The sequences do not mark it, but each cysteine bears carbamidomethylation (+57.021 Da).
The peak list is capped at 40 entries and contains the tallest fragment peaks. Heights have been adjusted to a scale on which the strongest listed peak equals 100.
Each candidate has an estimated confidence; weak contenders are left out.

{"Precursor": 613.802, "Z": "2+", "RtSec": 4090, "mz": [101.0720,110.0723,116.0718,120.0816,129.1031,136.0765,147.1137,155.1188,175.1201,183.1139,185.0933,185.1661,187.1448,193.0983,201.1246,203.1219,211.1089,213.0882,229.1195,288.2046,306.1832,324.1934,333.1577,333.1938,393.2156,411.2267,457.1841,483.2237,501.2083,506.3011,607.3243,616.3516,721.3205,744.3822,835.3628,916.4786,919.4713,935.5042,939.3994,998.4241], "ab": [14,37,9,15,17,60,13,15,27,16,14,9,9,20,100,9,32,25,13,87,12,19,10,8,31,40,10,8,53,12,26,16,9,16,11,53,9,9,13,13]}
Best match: (pyro)-QSVNAHGFDIR
How sure: highly likely, 85%
Other contenders: (pyro)-QVSNAHGFDIR - less likely, 5%
Modifications: cyclisation to pyroglutamate on the N-terminus | Formula: C53H79N17O17 | Theoretical neutral mass: 1225.5840 Da | Share of listed intensity explained: 28% | Bonds covered: 4 of 10 | Measured neutral mass: 1225.589 Da
Marked peaks for the leading candidate: 175.1201 = y1; 288.2046 = y2; 607.3243 = y5; 744.3822 = y6; 483.2237 = b5; 939.3994 = b9; 457.1841 = int(HGFD); 101.0720 = imm(Q); 110.0723 = imm(H); 120.0816 = imm(F)

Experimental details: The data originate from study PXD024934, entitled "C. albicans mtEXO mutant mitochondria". This one is from Candida albicans. Proteolysis: trypsin. Instrument = LTQ Orbitrap Elite; fragmentation = HCD.